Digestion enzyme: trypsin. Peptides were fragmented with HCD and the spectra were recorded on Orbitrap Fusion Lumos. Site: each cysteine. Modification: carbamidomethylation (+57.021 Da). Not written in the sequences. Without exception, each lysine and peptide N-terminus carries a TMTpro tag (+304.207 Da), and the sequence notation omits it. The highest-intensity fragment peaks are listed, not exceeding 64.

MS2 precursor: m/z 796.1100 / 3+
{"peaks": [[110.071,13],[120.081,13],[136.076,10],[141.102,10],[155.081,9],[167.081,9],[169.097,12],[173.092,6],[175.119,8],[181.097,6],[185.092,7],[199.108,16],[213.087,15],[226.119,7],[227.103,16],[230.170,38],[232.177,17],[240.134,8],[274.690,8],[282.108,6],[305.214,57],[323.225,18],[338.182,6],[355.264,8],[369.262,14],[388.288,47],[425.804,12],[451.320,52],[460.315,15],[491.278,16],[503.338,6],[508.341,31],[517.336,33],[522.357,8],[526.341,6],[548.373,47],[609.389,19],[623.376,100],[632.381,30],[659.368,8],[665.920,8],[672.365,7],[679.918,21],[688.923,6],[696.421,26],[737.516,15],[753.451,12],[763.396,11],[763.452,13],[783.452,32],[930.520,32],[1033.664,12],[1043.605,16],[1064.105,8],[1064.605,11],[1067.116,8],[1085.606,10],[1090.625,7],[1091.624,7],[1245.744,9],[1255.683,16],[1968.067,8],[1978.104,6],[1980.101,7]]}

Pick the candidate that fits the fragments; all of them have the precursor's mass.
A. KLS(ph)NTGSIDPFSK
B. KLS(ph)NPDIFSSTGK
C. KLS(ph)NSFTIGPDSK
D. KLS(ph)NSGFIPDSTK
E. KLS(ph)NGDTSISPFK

Answer: B (KLS(ph)NPDIFSSTGK).

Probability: 99%
Fragment matches: 623.38 [b6-H3PO4++]; 305.21 [cleaved tag]; 451.32 [y1]; 517.34 [b4-H3PO4++]; 783.45 [y5]; 930.52 [y6]; 508.34 [y2]; 696.42 [y4]; 679.92 [b7-H3PO4++]; 609.39 [y3]; 1043.61 [y7]; 1255.68 [y9]; 460.32 [b3-H3PO4++]; 213.09 [int. PD]; 737.52 [b1]; 369.26 [b1++]; 763.45 [prec-H3PO4+++]; 120.08 [immonium F]; 425.80 [b2++]; 1033.66 [b4-H3PO4]; 753.45 [b8-H3PO4++]; 1245.74 [b6-H3PO4]; 185.09 [int. PD-CO]; 672.37 [b6++]